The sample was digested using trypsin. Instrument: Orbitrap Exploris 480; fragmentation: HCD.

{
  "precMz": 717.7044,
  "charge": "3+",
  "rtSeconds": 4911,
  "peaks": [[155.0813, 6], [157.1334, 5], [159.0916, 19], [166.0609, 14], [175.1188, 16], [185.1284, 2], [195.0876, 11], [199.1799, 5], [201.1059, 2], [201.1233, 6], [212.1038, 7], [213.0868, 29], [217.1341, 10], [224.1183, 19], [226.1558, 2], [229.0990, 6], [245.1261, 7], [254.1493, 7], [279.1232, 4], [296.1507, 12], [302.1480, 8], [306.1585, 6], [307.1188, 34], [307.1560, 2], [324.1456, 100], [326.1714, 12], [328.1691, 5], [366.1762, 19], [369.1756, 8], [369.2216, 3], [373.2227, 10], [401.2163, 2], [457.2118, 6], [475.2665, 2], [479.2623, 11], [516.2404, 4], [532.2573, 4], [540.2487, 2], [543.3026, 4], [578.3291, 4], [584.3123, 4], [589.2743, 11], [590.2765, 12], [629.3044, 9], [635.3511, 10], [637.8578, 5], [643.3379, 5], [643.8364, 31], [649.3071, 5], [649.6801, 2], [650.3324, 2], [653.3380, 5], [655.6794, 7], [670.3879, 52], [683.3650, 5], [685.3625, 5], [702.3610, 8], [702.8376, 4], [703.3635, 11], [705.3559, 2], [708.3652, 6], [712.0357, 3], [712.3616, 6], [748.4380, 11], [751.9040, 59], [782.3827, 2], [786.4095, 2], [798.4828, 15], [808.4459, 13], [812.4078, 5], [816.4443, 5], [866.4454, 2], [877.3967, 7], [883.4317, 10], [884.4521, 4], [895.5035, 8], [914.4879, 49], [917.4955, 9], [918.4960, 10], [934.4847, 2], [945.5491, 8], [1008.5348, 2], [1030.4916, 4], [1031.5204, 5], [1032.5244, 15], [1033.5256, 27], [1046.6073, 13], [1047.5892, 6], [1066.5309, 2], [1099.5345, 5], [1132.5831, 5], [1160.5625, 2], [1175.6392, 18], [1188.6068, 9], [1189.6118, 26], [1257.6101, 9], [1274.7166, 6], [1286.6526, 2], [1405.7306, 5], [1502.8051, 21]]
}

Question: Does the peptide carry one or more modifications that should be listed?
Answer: None to report.

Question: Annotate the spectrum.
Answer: 175.1188 [y1+ +R], 670.3879 [y6+], 798.4828 [y7+ +K], 945.5491 [y8+ +F], 1046.6073 [y9+ +T], 1175.6392 [y10+ +E], 1274.7166 [y11+ +V], 637.8578 [y11++], 1502.8051 [y13+ +PM], 751.9040 [y13++], 808.4459 [y14++ +I], 914.4879 [y16++ +PD], 655.6794 [y17+++ +H], 324.1456 [b2+ +WH], 649.3071 [b5+ +PDI], 877.3967 [b7+ +PM], 296.1507 [a2+], 712.0357 [precursor-NH3+++], 155.0813 [int(PG)], 201.1059 [int(PM-CO)], 213.0868 [int(PD)], 226.1558 [int(KP)], 229.0990 [int(PM)], 326.1714 [int(PDI)], 328.1691 [int(PMV)], 373.2227 [int(FKP)], 457.2118 [int(DIPM)], 159.0916 [imm(W)]

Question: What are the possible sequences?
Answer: WHPDIPMVETFKPGEVLR
Conf.: 99%
Probably mixed in: FPGVDTLLGPEMR, 2+, precursor 716.37. Ions: 245.1261 [b2+], 302.1480 [b3+], 306.1585 [y2+], 401.2163 [b4+], 532.2573 [y4+], 589.2743 [y5+], 702.3610 [y6+], 1031.5204 [y9+], 1257.6101 [b12+]